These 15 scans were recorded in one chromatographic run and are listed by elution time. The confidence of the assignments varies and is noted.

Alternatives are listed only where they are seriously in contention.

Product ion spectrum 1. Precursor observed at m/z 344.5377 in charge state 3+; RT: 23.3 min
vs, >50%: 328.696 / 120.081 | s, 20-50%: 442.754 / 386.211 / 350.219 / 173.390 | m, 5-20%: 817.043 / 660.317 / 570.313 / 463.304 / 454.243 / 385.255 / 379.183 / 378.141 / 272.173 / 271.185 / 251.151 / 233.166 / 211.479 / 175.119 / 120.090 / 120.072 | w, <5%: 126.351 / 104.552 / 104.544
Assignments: 175.12 y1 | 272.17 y2 | 251.15 b2 | 350.22 b3 | 463.30 b4 | 454.24 y4-H2O
Candidate peptides:
#1 LHVIPEAPR	very likely
Mods: none; Formula: C47H78N14O12; Intensity explained: 20%; Protein's organism: Ferrimicrobium acidiphilum

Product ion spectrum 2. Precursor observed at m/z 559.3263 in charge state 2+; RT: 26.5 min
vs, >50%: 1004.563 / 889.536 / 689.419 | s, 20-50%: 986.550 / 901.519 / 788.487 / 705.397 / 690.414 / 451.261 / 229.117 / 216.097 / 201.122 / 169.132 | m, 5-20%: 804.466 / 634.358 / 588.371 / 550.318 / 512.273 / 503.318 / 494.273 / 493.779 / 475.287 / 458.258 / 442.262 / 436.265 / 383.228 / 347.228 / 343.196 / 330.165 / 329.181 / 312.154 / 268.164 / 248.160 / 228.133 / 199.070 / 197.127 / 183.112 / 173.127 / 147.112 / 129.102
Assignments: 147.11 y1 | 347.23 y3 | 1004.56 y10 | 201.12 b2 | 343.20 b4 | 129.10 y1-H2O | 986.55 y10-H2O | 493.78 y10-H2O^2+ | 494.27 y10-NH3^2+ | 183.11 b2-H2O | 173.13 a2 | 550.32 precursor-H2O^2+
Candidate peptides:
#1 ISAASIDLISK	likely
Another precursor seems to contribute: INTVTIQVTK (2+, m/z 558.84): 228.13 b2 | 248.16 y2 | 329.18 b3 | 475.29 y4 | 588.37 y5 | 689.42 y6 | 788.49 y7 | 889.54 y8

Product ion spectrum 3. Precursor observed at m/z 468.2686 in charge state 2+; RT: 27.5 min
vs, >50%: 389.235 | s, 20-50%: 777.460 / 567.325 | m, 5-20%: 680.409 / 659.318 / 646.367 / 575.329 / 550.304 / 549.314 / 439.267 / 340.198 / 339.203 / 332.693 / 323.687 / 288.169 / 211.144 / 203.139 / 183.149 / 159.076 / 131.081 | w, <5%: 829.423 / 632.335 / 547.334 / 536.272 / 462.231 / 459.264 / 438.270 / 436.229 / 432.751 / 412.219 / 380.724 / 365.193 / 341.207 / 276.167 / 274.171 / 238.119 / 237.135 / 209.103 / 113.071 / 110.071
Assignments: -
Candidate peptides: unidentified

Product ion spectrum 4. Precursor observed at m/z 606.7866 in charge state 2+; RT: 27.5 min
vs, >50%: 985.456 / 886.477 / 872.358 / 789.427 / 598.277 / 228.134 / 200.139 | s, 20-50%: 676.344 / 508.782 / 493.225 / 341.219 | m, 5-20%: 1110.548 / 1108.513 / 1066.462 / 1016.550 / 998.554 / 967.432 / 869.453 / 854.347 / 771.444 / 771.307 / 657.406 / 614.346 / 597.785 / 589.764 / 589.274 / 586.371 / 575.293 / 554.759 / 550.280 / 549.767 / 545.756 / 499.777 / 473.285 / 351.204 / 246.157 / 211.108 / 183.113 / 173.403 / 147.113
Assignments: -
Candidate peptides: none found

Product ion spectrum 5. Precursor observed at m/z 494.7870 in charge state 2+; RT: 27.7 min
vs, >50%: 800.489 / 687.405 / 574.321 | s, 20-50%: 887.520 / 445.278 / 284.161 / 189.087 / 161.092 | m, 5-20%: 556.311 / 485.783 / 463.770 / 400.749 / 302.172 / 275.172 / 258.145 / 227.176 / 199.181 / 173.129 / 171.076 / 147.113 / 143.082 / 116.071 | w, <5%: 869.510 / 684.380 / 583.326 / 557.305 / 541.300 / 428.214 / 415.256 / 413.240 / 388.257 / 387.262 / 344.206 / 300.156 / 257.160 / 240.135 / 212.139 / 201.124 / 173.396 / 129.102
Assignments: -
Candidate peptides: no peptide assigned

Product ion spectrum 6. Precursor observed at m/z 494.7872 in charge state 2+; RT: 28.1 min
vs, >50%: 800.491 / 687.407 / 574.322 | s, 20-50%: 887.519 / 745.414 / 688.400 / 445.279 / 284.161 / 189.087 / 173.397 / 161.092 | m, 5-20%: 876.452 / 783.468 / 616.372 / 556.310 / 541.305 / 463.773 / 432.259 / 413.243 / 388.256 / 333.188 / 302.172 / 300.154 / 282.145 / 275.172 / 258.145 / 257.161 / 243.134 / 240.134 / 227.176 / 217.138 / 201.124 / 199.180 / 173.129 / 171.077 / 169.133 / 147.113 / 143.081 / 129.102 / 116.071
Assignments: -
Candidate peptides: no peptide assigned

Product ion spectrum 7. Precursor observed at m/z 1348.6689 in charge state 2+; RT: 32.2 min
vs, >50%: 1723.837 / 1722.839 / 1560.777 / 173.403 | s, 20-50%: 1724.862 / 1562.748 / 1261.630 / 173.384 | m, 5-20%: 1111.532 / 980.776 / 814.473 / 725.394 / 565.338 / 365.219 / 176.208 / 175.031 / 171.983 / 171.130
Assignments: -
Candidate peptides: no reliable match

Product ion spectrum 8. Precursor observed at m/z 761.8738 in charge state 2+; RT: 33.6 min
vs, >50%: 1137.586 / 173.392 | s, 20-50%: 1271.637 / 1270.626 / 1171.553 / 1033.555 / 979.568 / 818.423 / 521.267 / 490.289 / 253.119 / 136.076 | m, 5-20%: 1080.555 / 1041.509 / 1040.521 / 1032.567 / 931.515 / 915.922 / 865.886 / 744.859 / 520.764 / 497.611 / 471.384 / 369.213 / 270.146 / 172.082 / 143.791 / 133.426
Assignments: -
Candidate peptides: no peptide assigned

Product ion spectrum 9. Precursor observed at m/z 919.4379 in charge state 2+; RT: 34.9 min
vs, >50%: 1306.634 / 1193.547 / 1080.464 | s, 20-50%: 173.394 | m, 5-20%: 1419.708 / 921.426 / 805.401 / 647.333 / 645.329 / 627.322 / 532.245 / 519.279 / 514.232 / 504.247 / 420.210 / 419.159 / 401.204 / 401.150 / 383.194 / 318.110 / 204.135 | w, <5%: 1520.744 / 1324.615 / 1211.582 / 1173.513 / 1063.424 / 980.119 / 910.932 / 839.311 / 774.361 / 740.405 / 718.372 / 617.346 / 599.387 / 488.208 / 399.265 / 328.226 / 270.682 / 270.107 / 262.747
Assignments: -
Candidate peptides: none found

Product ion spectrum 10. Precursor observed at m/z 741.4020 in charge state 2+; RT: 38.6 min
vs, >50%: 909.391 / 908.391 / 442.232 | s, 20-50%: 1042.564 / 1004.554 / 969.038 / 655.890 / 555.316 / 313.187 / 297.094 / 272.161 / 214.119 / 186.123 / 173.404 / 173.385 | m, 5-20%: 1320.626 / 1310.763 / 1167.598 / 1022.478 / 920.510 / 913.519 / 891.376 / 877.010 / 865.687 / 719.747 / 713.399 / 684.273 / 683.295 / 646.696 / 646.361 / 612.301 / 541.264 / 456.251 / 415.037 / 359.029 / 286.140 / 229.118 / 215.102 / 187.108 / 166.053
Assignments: -
Candidate peptides: unassigned

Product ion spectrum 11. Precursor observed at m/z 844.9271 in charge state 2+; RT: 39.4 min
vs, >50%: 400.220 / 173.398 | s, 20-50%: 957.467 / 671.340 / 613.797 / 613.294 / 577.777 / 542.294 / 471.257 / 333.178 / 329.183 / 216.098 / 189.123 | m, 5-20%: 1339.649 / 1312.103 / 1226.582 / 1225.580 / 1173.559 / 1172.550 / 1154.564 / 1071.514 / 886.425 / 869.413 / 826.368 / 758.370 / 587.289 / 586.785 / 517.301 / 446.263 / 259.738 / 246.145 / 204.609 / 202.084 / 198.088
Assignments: -
Candidate peptides: unknown

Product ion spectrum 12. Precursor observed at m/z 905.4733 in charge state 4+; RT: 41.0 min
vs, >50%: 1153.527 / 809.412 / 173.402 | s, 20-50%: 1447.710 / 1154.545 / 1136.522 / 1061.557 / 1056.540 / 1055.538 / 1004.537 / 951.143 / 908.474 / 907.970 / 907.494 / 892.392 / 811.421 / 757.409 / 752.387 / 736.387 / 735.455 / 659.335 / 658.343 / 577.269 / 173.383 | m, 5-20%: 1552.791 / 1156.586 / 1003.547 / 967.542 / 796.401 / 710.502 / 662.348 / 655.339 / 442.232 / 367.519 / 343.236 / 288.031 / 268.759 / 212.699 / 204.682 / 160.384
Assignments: -
Candidate peptides: no peptide assigned

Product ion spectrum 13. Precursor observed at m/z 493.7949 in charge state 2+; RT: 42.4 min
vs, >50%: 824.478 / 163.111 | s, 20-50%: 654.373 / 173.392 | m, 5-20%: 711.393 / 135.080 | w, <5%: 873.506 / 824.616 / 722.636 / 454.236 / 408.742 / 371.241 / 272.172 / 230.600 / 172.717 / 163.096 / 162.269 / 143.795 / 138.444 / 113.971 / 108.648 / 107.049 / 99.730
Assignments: -
Candidate peptides: no reliable match

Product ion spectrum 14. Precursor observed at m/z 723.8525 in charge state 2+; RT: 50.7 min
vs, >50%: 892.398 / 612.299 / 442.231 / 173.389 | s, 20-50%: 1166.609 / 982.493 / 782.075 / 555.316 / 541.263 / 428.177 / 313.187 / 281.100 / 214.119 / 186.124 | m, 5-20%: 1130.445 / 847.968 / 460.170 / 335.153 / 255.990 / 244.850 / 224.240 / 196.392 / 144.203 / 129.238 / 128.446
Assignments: -
Candidate peptides: no peptide assigned

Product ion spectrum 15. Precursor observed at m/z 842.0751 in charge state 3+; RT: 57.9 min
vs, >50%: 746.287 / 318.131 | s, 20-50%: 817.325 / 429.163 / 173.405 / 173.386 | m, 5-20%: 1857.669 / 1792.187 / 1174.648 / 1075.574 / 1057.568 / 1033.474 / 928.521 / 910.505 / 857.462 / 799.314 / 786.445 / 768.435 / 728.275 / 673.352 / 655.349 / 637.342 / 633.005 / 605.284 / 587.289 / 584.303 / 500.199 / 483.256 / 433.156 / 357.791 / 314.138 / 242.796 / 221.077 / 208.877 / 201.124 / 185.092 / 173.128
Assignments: -
Candidate peptides: no reliable match

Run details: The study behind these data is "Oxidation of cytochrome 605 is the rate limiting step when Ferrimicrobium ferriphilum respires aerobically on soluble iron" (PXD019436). Organism: Ferrimicrobium acidiphilum DSM 19497. Enzyme: trypsin. Instrument: Orbitrap Fusion (fragmentation by HCD).